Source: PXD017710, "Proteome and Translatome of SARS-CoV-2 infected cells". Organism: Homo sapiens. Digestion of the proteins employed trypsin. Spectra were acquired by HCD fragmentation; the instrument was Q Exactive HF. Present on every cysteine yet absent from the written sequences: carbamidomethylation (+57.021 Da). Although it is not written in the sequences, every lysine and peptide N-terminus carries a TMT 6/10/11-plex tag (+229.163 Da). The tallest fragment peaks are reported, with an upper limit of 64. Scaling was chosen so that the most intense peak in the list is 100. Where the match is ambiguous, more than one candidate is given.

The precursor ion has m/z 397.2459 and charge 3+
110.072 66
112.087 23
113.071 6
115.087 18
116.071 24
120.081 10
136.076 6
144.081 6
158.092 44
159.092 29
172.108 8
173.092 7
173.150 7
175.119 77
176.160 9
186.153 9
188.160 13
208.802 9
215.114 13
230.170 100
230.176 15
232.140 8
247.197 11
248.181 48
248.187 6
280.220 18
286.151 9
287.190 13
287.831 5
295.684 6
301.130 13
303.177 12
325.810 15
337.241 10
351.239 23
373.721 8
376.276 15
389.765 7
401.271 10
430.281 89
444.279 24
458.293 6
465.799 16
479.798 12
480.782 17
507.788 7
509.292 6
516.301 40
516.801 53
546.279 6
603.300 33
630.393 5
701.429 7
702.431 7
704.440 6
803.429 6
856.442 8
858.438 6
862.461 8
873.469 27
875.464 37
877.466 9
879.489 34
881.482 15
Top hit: KGGWAGR
ID confidence: firm, 99%
Modifications: only the fixed ones | Formula: C48[13C]8H90N14[15N]2O12 | Monoisotopic mass: 1188.7133 Da | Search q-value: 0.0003 | Protein match: Large ribosomal subunit protein uL2m (MRPL2, Q5T653) | Location: 278-284
Fragment assignments: {"112.087": "immonium R-NH3", "158.092": "y1-NH3", "159.092": "immonium W", "175.119": "y1", "215.114": "y2-NH3", "230.170": "whole tag", "232.140": "y2", "286.151": "y3-NH3", "301.130": "internal-GGW", "303.177": "y3", "351.239": "b3²⁺", "444.279": "b4²⁺", "479.798": "b5²⁺", "546.279": "y5", "603.300": "y6"}